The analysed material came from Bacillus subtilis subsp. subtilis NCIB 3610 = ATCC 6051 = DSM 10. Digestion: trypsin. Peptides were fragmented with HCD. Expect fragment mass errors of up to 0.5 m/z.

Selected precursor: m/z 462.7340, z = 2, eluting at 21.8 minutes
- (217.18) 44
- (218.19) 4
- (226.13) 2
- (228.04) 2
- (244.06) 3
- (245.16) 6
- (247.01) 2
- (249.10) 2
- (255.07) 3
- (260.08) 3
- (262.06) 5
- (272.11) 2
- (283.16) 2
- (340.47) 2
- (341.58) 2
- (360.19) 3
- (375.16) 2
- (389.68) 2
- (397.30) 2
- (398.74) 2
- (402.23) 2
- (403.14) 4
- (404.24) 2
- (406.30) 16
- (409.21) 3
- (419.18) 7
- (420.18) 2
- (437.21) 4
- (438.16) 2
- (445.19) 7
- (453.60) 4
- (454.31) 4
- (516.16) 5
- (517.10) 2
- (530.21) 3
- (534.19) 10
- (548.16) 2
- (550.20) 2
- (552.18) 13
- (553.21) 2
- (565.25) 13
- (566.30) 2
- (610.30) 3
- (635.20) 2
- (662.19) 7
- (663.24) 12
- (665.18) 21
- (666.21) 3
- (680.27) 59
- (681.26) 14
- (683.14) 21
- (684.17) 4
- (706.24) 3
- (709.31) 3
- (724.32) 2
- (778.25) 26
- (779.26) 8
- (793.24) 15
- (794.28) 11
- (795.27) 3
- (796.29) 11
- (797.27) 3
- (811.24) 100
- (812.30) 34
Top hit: IMDRFDK, 0.99
Error: -0.0 ppm | Intensity explained: 66% | Source protein: Uncharacterized protein YceH (yceH, O34833) | Position in protein: 90-96 | Protein's organism: Bacillus subtilis | Measured neutral mass: 923.453 Da | Order taken from the database: none
Ion assignments: 217.18 a2, 244.06 y2-H2O, 262.06 y2, 360.19 b3, 406.30 y6 2+, 409.21 y3, 516.16 b4, 517.10 b4 isotope, 548.16 y4-NH3, 565.25 y4, 566.30 y4 isotope, 662.19 y5-H2O, 663.24 b5, 680.27 y5, 681.26 y5 isotope, 778.25 b6, 779.26 b6 isotope, 793.24 y6-H2O, 811.24 y6, 812.30 y6 isotope